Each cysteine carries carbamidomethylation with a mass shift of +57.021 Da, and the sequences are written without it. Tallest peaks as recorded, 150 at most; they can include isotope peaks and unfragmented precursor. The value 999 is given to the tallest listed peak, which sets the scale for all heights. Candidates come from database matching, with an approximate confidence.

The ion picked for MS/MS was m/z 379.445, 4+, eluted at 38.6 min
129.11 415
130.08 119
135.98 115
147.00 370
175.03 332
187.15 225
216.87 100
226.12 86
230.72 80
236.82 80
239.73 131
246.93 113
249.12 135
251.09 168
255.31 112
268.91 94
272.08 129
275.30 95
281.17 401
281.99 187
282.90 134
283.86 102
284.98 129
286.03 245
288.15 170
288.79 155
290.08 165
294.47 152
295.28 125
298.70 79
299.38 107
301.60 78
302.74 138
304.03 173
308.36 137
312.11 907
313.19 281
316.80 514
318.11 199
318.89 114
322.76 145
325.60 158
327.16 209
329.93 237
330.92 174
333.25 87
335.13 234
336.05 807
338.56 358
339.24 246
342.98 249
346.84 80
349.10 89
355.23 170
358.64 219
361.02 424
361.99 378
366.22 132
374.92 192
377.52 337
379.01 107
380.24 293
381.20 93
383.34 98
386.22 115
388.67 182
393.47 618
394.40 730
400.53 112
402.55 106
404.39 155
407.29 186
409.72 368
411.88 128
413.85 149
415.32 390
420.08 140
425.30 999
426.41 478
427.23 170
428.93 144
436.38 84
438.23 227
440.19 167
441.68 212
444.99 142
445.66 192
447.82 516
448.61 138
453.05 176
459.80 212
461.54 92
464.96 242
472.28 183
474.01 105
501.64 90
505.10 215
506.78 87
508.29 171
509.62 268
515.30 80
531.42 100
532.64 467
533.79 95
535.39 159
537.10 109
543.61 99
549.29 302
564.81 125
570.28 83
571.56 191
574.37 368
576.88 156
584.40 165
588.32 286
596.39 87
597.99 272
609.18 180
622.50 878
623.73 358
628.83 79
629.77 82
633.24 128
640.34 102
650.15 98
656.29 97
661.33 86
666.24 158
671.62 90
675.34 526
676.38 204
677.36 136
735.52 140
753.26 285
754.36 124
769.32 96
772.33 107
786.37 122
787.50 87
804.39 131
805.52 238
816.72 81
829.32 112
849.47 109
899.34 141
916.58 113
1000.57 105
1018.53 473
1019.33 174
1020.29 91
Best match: SSPPKDVESYIHR (prob. 99%)
Mods: none
Elemental formula: C66H103N19O22
Calculated mass: 1513.7525 Da
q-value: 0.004
Protein: Nucleolar RNA helicase 2 (DDX21, Q9NR30)
Peptide ends: one end was not made by the enzyme
Order taken from the database: S1-P3, P4-K5, D6-V7, H12-R13
Peak assignments: y2 = 312.11 | y3 = 425.30 | y4 = 588.32 | y5 = 675.34 | y6 = 804.39 | y8 = 1018.53 | y10++ = 622.50 | y10+++ = 415.32 | b3 = 272.08 | y4-H2O = 570.28 | a2 = 147.00 | b2 or y1 = 175.03 | y11+++ or b12+++ = 447.82 | immonium Y = 135.98 | y5 isotope = 676.38

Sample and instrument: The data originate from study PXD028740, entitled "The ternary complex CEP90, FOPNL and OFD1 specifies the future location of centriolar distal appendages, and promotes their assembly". Species of origin: Homo sapiens. Protein digestion was performed with trypsin. Fragment spectra were generated by CID and measured on Orbitrap Fusion. Fragment tolerance: 0.5 m/z.